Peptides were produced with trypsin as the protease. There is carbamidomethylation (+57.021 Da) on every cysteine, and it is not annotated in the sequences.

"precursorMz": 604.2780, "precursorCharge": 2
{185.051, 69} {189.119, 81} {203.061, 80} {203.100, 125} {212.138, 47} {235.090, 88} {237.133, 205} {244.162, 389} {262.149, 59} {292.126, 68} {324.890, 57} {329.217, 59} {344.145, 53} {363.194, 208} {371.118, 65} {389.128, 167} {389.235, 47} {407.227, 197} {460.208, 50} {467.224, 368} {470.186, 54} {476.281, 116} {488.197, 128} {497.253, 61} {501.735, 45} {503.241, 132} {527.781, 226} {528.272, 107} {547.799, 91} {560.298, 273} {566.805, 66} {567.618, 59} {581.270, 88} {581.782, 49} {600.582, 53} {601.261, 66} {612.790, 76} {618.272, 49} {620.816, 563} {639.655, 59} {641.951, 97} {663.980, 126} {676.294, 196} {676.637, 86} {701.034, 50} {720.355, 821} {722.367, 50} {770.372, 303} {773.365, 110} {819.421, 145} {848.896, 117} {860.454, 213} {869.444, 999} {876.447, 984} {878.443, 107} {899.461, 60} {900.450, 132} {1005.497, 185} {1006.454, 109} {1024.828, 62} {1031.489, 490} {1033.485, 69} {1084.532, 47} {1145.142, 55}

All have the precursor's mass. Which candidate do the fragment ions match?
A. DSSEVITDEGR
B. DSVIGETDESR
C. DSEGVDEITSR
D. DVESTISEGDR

(C)

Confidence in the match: 0.99
Assigned peaks: y2 +SR = 262.149; y3 +T = 363.194; y4 +I = 476.281; y6 +DE = 720.355; y7 +V = 819.421; y8 +G = 876.447; y9 +E = 1005.497; y9++ = 503.241; b4 = 389.128; b5 +V = 488.197; b4-H2O = 371.118; b5-H2O = 470.186; internal VDE = 344.145